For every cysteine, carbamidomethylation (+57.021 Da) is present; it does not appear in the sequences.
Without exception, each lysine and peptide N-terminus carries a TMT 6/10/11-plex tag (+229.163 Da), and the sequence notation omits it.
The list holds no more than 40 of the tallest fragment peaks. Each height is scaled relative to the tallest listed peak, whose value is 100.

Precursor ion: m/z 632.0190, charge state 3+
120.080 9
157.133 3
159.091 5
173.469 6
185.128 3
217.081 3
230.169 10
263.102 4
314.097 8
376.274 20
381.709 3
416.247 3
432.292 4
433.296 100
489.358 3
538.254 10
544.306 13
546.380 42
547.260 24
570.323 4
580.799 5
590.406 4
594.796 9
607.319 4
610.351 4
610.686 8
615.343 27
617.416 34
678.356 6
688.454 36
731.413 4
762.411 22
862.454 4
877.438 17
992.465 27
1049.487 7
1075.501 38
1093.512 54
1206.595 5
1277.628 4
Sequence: WQAFDDTIAALGK
Est. probability: 0.99
Modified residues: only the fixed ones
Chemical formula: C82[13C]8H138N18[15N]2O24
Precursor mass error: -2.6 ppm
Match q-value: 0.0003
Source protein: Uncharacterized protein (CTHT_0073750, G0SHX9)
Stretches of unproven order: none
Annotation:
Imm-F: 120.080
internal-IA-CO: 157.133
Imm-W: 159.091
internal-IA: 185.128
internal-DT: 217.081
whole tag: 230.169
internal-FD: 263.102
y1: 376.274
b1: 416.247
y2: 433.296
b2: 544.306
y3: 546.380
b3: 615.343
y4: 617.416
y5: 688.454
b4: 762.411
b5: 877.438
b6: 992.465
b7-H2O: 1075.501
b7: 1093.512
b8: 1206.595
b9: 1277.628

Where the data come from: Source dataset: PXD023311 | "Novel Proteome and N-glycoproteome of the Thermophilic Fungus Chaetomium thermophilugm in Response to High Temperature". Origin (species): Thermochaetoides thermophila. Experimental condition: strain: CGMCC 3.17990; material: mycelium; medium: CCM medium; time: 3 days growth; temperature: 30, 50 and 55 °C mixed in one TMT set; fraction: 13. Enzyme used for proteolysis: trypsin. The fragmentation method was HCD, and the measurements were made on Q Exactive Plus.